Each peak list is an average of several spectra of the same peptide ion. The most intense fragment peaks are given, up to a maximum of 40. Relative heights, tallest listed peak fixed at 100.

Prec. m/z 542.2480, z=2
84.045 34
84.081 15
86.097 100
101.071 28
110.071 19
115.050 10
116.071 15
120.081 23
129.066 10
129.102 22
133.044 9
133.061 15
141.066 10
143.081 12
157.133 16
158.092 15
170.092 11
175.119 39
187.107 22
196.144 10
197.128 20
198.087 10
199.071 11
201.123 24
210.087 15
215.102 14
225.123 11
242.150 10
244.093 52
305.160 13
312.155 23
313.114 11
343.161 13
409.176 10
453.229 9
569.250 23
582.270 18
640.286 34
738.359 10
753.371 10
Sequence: GGTDLASC(cam)FR, 99%
Modified residues: carbamidomethylation on C8 | Monoisotopic mass: 1082.4815 Da | Backbone bonds with an ion: 5 of 9 | Species: Escherichia coli
Fragment assignments: imm(L/I) 86.10, b2 115.05, imm(F) 120.08, imm(C(cam)) 133.04, y1-NH3 158.09, y1 175.12, b3-H2O 198.09, y2-NH3 305.16, b4-H2O 313.11, y4 569.25, y5 640.29, y6 753.37

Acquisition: The sample was obtained from Escherichia coli. Tandem mass spectra were obtained by HCD.